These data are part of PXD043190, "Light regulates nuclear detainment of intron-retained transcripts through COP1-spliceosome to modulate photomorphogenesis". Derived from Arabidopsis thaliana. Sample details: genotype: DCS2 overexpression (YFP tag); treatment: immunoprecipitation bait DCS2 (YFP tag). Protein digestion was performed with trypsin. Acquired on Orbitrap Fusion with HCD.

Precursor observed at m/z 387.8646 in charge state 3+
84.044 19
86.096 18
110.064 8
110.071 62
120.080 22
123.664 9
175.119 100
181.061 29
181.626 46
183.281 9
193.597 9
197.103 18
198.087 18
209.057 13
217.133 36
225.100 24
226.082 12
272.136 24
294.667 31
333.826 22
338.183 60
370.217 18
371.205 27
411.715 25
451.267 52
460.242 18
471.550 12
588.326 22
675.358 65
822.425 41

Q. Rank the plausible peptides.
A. QNPFSHLYR (0.99)

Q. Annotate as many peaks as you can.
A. 84.044 is immonium Q-NH3, 86.096 is immonium L/I, 110.071 is immonium H, 120.080 is immonium F, 175.119 is y1, 225.100 is b2-H2O, 226.082 is b2-NH3, 294.667 is y4++, 338.183 is y2, 411.715 is y6++, 451.267 is y3, 460.242 is y7++, 588.326 is y4, 675.358 is y5, 822.425 is y6

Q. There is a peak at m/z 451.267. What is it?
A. Identity of m/z 451.267: y3 - the last 3 residues (LYR), charge 1+.